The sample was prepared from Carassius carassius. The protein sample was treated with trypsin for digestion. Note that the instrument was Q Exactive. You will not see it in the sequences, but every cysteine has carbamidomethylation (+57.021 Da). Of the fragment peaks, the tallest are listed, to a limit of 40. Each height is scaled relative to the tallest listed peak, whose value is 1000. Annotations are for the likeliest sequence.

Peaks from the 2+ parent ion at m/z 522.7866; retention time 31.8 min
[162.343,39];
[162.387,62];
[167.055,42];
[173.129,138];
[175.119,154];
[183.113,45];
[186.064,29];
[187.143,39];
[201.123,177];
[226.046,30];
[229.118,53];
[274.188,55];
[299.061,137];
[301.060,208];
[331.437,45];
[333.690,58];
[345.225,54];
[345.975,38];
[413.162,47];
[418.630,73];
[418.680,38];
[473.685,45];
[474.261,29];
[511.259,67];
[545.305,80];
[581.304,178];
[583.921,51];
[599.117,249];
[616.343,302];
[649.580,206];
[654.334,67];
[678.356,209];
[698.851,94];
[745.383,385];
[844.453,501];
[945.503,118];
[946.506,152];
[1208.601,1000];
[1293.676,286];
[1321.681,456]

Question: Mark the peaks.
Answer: y1 +R (175.119) | y2 +V (274.188) | y3 +A (345.225) | y4 +E (474.261) | y5 +A (545.305) | y6 +A (616.343) | y7 +E (745.383) | y8 +V (844.453) | y9 +T (945.503) | b2 +VT (201.123) | b2-H2O (183.113) | a2 (173.129)

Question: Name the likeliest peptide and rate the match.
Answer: VTVEAAEAVR
Confidence: secure, 99%
Alternatives: none in contention

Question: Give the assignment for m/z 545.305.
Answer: That peak, m/z 545.305, is y5: the last 5 residues (AEAVR), charge 1+.

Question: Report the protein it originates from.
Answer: Isocitrate dehydrogenase [NADP] (LOC113077873, A0A6P6NCA5, Carassius auratus), residues 70 to 79; it is shared, with other genes numbering 2.

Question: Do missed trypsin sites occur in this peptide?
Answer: None present.

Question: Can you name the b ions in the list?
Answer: b2.